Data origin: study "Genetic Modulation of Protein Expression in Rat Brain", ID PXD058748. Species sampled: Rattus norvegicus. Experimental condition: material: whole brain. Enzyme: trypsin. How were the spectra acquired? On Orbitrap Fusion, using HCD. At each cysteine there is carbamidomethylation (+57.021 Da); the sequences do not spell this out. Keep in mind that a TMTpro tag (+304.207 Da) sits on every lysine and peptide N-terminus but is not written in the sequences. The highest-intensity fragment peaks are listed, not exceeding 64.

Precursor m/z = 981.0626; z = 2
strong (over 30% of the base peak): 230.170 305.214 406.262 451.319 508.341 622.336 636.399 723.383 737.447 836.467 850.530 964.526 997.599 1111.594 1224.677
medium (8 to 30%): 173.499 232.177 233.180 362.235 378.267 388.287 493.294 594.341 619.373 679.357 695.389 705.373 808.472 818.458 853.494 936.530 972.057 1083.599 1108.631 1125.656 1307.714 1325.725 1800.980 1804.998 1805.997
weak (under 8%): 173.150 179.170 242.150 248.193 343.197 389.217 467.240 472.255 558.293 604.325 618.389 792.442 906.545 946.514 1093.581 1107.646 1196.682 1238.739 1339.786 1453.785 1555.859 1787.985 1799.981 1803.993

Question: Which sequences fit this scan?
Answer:
1. TSETIQFLTQGK [0.99]

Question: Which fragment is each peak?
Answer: 451.319 -> y1; 508.341 -> y2; 636.399 -> y3; 737.447 -> y4; 850.530 -> y5; 997.599 -> y6; 1125.656 -> y7; 1238.739 -> y8; 1339.786 -> y9; 1555.859 -> y11; 406.262 -> b1; 493.294 -> b2; 622.336 -> b3; 723.383 -> b4; 836.467 -> b5; 964.526 -> b6; 1111.594 -> b7; 1224.677 -> b8; 1325.725 -> b9; 1453.785 -> b10; 618.389 -> y3-H2O; 619.373 -> y3-NH3; 1107.646 -> y7-H2O; 1108.631 -> y7-NH3; 604.325 -> b3-H2O; 705.373 -> b4-H2O; 818.458 -> b5-H2O; 946.514 -> b6-H2O; 1093.581 -> b7-H2O; 1307.714 -> b9-H2O; 378.267 -> a1; 594.341 -> a3; 695.389 -> a4; 808.472 -> a5; 936.530 -> a6; 1083.599 -> a7; 1196.682 -> a8; 972.057 -> prec-H2O²⁺; 242.150 -> int(IQ); 343.197 -> int(TIQ); 389.217 -> int(IQF); 305.214 -> cleaved tag

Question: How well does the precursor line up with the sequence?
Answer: With a calculated m/z of 981.0636, the error comes to -1.0 ppm.

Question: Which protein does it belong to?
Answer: EEF1A lysine methyltransferase 1 (RGD1306762_predicted, A6KHC3), residues 183 to 194 (not unique: other genes encoding it, 1).